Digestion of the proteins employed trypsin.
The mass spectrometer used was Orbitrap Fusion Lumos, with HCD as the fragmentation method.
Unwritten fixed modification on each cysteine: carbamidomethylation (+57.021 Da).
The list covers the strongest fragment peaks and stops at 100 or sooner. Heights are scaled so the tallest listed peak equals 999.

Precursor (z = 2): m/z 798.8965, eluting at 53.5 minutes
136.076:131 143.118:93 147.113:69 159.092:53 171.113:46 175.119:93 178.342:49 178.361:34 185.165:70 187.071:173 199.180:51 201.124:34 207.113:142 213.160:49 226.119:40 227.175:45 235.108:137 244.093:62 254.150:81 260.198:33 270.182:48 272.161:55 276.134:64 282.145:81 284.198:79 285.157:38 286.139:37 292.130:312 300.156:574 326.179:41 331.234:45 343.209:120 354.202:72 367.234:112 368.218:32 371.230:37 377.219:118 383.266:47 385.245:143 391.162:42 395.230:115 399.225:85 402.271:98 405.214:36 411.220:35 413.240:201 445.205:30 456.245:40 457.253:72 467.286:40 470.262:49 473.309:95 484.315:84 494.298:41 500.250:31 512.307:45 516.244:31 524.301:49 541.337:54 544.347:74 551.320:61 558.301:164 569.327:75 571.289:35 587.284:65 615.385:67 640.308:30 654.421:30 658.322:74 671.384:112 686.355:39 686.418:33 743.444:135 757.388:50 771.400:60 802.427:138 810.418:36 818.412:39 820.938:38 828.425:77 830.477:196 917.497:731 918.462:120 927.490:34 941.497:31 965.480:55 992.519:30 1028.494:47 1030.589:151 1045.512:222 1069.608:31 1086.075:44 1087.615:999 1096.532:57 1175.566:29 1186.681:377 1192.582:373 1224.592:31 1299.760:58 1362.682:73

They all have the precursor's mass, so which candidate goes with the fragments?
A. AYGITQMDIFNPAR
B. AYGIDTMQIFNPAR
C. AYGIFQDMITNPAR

Option C: AYGIFQDMITNPAR.

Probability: 99%
What each peak is:
175.119,y1
343.209,y3
457.253,y4
558.301,y5
671.384,y6
802.427,y7
1045.512,y9
1192.582,y10
1362.682,y12
235.108,b2
292.130,b3
405.214,b4
1028.494,y9-NH3
207.113,a2
377.219,a4
391.162,internal FQD
136.076,Y immonium